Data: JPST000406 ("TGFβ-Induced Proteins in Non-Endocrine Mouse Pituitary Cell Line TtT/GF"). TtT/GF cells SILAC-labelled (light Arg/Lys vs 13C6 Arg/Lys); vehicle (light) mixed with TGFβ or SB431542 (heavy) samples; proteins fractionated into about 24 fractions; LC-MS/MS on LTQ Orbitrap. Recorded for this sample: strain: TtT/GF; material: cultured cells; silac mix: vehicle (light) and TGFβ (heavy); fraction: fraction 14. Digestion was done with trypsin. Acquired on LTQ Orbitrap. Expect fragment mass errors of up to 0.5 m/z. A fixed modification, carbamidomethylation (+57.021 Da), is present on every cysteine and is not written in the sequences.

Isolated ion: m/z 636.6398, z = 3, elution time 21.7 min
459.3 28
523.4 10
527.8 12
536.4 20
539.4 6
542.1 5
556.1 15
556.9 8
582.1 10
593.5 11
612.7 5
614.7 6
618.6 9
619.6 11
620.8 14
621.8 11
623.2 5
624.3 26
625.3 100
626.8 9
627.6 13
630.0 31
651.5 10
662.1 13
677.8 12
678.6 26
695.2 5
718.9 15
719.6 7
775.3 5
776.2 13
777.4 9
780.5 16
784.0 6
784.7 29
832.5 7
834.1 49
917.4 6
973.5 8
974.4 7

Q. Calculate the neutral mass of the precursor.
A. Multiplying (m/z − 1.00728) by 3 gives a neutral mass of 1906.898 Da.

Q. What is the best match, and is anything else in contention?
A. QLVMNHMHHEDQQVR[Label:13C(6)] (confidence 99%)

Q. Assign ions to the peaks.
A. {"459.3": "y(7)(2+)", "527.8": "y(8)(2+)", "536.4": "y(4)", "593.5": "y(9)(2+)", "651.5": "y(5)", "662.1": "y(10)(2+)", "677.8": "b(11)-18(2+)", "718.9": "y(11)(2+)", "780.5": "y(6)", "784.7": "y(12)(2+)", "834.1": "y(13)(2+)", "917.4": "y(7)", "973.5": "b(8)-18"}

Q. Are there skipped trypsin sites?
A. There are none.

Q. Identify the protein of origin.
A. V-type proton ATPase subunit H (Atp6v1h, Q8BVE3), residues 435 to 449.